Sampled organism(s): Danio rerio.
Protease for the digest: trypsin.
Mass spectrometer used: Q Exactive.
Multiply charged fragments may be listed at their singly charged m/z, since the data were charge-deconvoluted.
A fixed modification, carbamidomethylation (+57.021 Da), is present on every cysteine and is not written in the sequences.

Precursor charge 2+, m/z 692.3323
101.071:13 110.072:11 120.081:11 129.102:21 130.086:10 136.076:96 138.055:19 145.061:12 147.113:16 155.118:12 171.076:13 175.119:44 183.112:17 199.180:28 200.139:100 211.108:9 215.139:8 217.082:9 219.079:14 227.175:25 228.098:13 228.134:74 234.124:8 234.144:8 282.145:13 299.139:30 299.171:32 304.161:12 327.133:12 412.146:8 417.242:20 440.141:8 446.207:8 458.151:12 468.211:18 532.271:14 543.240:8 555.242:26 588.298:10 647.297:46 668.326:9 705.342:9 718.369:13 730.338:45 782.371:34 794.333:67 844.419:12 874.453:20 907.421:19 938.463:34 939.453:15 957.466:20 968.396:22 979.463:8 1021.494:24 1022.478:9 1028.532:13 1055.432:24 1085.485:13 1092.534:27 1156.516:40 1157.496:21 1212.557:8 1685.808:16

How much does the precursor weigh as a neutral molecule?
Applying (m/z − 1.00728) × 2 yields 1382.650 Da.

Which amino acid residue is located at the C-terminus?
Lysine, written K.

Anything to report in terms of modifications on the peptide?
Yes, report oxidation on M4 and oxidation on M11.

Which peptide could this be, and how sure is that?
1) NLAM[+15.9949]GVNLSSM[+15.9949]SK 99%

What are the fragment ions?
y1-H2O 129.102, y1-NH3 130.086, y1 147.113, a2 200.139, b2-NH3 211.108, b2 228.134, y2 234.144, b3-NH3 282.145, b3 299.171, b4 446.207, y4 468.211, y5 555.242, y6 668.326, y7-CH4SO 718.369, y7 782.371, y9 938.463, y10-CH4SO 1021.494, y10 1085.485, y11-CH4SO 1092.534